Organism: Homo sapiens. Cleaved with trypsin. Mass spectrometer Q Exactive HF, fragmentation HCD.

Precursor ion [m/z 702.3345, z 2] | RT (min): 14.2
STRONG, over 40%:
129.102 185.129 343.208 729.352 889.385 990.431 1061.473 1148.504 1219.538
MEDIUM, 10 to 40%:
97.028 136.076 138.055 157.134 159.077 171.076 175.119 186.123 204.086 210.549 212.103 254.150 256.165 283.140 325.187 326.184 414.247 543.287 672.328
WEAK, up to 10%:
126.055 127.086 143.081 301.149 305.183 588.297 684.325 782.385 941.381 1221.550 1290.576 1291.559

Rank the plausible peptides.
IAASATC[Carbamidomethyl]GEEAPAR (99%)

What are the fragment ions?
- b2, 185.13
- b10, 990.43
- y8, 889.39
- y7, 729.35
- y11, 1148.50
- y3, 343.21
- y12, 1219.54
- a2, 157.13
- y4, 414.25
- b3, 256.17
- b4-H2O, 325.19
- y5, 543.29
- y1, 175.12
- y6, 672.33
- y3-NH3, 326.18
- internal-AS, 159.08
- internal-AA, 143.08
- y13, 1290.58
- internal-AASA, 301.15

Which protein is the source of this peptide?
Laminin subunit alpha-5 (LAMA5, O15230), residues 58 to 71.

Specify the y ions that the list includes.
y1, y3, y4, y5, y6, y7, y8, y11, y12 and y13.